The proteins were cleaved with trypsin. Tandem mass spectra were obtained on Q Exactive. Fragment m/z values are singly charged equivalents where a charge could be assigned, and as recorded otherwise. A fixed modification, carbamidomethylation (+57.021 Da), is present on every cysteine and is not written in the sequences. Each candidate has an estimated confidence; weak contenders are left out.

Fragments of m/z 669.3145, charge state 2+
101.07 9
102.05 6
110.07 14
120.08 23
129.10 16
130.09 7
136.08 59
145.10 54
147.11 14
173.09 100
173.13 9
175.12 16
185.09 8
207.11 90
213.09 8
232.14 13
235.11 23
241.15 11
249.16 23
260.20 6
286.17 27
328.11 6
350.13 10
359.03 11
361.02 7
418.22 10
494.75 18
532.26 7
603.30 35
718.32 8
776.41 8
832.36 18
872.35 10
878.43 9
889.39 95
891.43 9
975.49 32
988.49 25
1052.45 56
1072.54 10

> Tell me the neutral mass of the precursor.
Subtract 1.00728 from the m/z and multiply the result by 2: 1336.614 Da.

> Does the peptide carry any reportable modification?
No modifications to list.

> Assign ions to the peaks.
y1 +K	147.11
y2 +L	260.20
y8	776.41
y9 +D	891.43
y10 +P	988.49
y10^2	494.75
b2 +SF	235.11
b3 +D	350.13
y1-H2O	129.10
y1-NH3	130.09
a2	207.11
internal DPD	328.11
imm F	120.08

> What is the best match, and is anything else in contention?
SFDPDDASTAALK
Match confidence: 99%

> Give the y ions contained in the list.
y1, y2, y8, y9 and y10.

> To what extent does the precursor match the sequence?
The m/z calculates to 669.3146, so the error is -0.2 ppm.

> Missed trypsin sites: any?
It has none.